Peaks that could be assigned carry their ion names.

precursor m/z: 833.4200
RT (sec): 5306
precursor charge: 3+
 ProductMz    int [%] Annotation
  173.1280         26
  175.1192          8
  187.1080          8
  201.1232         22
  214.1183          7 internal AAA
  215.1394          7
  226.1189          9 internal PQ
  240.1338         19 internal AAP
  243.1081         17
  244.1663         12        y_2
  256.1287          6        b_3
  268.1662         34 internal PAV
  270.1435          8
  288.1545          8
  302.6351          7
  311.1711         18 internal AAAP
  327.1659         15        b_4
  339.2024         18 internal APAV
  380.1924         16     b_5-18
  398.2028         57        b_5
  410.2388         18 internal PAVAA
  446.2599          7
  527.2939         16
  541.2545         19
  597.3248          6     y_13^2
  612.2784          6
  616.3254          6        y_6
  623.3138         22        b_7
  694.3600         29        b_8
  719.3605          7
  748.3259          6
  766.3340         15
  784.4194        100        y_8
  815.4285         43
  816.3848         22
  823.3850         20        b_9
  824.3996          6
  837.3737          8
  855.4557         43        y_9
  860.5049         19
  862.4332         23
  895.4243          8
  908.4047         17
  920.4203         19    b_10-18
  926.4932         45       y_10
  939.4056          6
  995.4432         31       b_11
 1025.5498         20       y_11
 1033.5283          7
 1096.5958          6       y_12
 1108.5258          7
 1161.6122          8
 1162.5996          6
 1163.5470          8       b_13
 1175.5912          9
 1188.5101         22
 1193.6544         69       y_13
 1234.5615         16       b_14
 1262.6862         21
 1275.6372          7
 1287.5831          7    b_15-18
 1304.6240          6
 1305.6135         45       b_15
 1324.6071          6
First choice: PSAAAPQAEN(+0.98)GPAAAPAVAAPAATEAPK (confidence 99%)
Elemental formula: C108H172N30O38
Error: -2.7 ppm
Cleavages seen: 17 of 27
Protein: Spliceosome associated factor 3, U4/U6 recycling protein (SART3, Q15020)
Location: 923-950
Species: Homo sapiens
Stretches of unproven order: P1-A3, P6-Q7, N10-G11, P12-A13, P21-A22, A23-A26, P27-K28

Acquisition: The origin of the sample is Homo sapiens. Conditions of this sample: strain: OVISE; material: cultured cells; genotype: ARID1A mutant with tet-inducible wild-type ARID1A; treatment: vehicle (DMSO); time: 96 h; medium: RPMI 1640 with 10% fetal calf serum. The protease used was trypsin. How were the ions fragmented? By HCD.